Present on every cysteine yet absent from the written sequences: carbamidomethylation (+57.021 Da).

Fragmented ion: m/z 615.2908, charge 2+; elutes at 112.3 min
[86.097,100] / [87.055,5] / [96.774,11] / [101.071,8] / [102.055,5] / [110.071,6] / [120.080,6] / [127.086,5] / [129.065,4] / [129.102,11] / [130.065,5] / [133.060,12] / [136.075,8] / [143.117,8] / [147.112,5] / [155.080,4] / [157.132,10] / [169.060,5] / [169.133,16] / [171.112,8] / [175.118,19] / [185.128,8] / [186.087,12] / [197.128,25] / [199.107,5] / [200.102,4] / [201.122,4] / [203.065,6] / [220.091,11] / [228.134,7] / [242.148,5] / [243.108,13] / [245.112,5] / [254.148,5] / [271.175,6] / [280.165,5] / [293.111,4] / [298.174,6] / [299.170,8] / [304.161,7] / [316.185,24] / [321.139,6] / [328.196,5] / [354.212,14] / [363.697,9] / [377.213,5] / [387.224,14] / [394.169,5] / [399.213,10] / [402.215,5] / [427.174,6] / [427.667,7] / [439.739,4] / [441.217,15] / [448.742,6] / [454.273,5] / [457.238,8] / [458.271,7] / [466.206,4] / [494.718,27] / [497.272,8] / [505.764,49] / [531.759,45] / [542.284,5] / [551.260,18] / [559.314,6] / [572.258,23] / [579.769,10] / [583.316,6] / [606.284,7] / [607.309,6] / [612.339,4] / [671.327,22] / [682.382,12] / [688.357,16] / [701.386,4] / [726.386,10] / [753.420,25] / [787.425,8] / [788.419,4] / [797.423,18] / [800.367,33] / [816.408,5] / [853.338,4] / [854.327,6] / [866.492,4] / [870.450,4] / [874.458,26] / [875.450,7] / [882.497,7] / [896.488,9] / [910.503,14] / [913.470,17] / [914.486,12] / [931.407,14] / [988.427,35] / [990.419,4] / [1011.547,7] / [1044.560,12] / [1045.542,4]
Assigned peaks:
175.118	y1 +R
304.161	y2 +E
441.217	y3 +H
572.258	y4 +M
671.327	y5 +V
800.367	y6 +E
931.407	y7 +M
466.206	y7(2+)
988.427	y8 +G
494.718	y8(2+)
551.260	y9(2+) +L
579.769	y10(2+) +G
129.065	b2 +AG
242.148	b3 +L
299.170	b4 +G
101.071	a2
271.175	a4
606.284	p-18(2+)
228.134	internal-GLG
86.097	L/I immonium
102.055	E immonium
110.071	H immonium
Possible peptides: {"AGLGMEVMHER": "99%"}
Elemental formula: C50H84N16O16S2
Monoisotopic mass: 1228.5693 Da
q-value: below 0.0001
Order not shown by the fragments: none

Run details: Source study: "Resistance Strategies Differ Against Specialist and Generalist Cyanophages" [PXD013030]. Recorded for this sample: organism: Synechococcus; treatment: cyanophage infection. The protein sample was treated with trypsin for digestion. Mass spectrometer Q Exactive, fragmentation HCD.